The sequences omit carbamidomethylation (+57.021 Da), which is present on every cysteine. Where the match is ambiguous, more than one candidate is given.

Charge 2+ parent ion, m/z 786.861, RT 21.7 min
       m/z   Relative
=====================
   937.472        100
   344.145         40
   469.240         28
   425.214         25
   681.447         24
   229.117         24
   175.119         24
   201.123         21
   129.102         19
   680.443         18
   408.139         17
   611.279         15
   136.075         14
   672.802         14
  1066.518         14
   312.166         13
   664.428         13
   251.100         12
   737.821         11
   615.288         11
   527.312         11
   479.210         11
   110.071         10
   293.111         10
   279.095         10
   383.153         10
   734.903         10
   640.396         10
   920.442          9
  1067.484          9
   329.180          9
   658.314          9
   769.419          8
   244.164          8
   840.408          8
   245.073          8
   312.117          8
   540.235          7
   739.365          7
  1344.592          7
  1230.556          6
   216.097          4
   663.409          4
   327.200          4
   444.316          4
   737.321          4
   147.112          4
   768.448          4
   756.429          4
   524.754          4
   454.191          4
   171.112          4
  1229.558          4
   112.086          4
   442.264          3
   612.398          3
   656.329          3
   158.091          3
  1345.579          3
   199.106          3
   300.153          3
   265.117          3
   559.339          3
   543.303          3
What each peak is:
* 112.086 = imm(R-NH3)
* 136.075 = imm(Y)
* 158.091 = y1-NH3
* 171.112 = int. PT-CO
* 175.119 = y1
* 199.106 = int. PT
* 201.123 = a2
* 229.117 = b2
* 245.073 = int. ED
* 251.100 = int. SY
* 265.117 = int. YE-CO
* 279.095 = int. DY
* 293.111 = int. YE
* 327.200 = int. PTK
* 344.145 = b3
* 408.139 = int. EDY
* 425.214 = y3
* 469.240 = y8^2
* 524.754 = y9-H2O^2
* 540.235 = y4
* 611.279 = y5
* 615.288 = y10^2
* 672.802 = y11^2
* 737.321 = y12^2
* 739.365 = y6
* 840.408 = y7
* 920.442 = y8-NH3
* 937.472 = y8
* 1066.518 = y9
* 1229.558 = y10
* 1344.592 = y11
Assignment: VEDYEPTKADSYR
Estimated confidence: very high
Elemental formula: C68H101N17O26
Calculated mass: 1571.7104 Da
Explained intensity: 63%
Cleavages seen: 11 of 12

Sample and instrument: The sample comes from Homo sapiens. Sample details: run type: fraction series; strain: HCCLM3; material: cells; health: hepatocellular carcinoma; method: Q Exactive, data-dependent LC-MS/MS. Fragmentation mode: HCD.